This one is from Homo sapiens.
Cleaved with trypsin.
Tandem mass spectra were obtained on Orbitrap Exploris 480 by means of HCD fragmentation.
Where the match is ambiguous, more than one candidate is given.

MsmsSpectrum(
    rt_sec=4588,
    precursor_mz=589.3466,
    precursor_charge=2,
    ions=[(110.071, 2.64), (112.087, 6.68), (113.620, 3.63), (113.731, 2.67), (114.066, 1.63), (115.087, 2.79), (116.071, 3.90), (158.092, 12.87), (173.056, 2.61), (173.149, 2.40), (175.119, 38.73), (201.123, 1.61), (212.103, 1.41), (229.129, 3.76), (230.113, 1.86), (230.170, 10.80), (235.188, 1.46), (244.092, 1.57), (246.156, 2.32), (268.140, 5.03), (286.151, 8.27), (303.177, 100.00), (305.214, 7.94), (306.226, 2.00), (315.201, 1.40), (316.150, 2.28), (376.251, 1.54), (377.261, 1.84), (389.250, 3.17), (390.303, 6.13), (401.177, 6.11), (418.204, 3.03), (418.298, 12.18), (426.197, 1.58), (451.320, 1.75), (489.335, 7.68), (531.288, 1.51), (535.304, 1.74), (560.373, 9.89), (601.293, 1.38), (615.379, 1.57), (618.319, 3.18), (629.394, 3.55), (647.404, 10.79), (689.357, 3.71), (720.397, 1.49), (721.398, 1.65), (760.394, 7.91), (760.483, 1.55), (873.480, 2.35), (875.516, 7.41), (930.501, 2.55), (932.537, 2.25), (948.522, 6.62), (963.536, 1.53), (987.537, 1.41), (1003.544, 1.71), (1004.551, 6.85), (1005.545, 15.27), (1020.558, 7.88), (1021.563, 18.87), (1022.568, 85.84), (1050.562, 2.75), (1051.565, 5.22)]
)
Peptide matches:
  [+304.2071]-LAASLDGAR (99%)
Modified residues: a TMTpro tag on the N-terminus
Formula: C44[13C]7H89N13[15N]2O16
Monoisotopic mass: 1176.6787 Da
Cleavages seen: 8 of 8
Source protein: Laminin subunit alpha-5 (LAMA5, O15230)
Residues: 2457-2465
Protein's organism: Homo sapiens
Measured neutral mass: 1176.679 Da
Order taken from the database: none
Peak assignments: 175.119 y1, 246.156 y2, 303.177 y3, 418.204 y4, 531.288 y5, 618.319 y6, 689.357 y7, 760.394 y8, 418.298 b1, 489.335 b2, 560.373 b3, 647.404 b4, 760.483 b5, 875.516 b6, 932.537 b7, 158.092 y1-NH3, 229.129 y2-NH3, 286.151 y3-NH3, 401.177 y4-NH3, 601.293 y6-NH3, 629.394 b4-H2O, 390.303 a1, 173.056 int. DG, 201.123 int. SL, 212.103 int. AAS-H2O, 230.113 int. AAS, 244.092 int. DGA, 316.150 int. SLD, 112.087 imm R-NH3, 305.214 tag ion